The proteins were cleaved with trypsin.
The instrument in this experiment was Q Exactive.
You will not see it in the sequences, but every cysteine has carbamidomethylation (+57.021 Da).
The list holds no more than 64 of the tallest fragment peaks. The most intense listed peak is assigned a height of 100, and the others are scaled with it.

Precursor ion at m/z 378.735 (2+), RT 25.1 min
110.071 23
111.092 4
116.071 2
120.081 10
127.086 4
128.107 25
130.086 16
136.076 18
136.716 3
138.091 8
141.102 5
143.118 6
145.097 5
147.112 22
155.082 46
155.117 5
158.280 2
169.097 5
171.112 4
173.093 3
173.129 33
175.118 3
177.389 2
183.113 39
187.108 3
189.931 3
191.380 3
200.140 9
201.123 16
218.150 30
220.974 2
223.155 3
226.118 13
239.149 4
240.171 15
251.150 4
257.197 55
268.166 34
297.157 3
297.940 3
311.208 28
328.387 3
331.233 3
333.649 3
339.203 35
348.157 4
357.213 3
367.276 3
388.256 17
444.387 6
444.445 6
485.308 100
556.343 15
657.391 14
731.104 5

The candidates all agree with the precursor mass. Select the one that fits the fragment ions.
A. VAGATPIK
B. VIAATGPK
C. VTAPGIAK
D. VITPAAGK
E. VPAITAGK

VTAPGIAK, listed as C. Matched b and y ions by option: 3 for A, 2 for B, 8 for C, 2 for D and 3 for E.

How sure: near certain
Peaks accounted for: 127.086 internal PG-CO; 130.086 y1-NH3; 141.102 internal AP-CO; 143.118 internal GI-CO; 145.097 internal TA-CO; 147.112 y1; 155.082 internal PG; 169.097 internal AP; 171.112 internal GI; 173.093 internal TA; 173.129 a2; 183.113 b2-H2O; 200.140 y2-H2O; 201.123 b2; 218.150 y2; 226.118 internal APG; 268.166 internal PGI; 331.233 y3; 339.203 internal APGI; 388.256 y4; 485.308 y5; 556.343 y6; 657.391 y7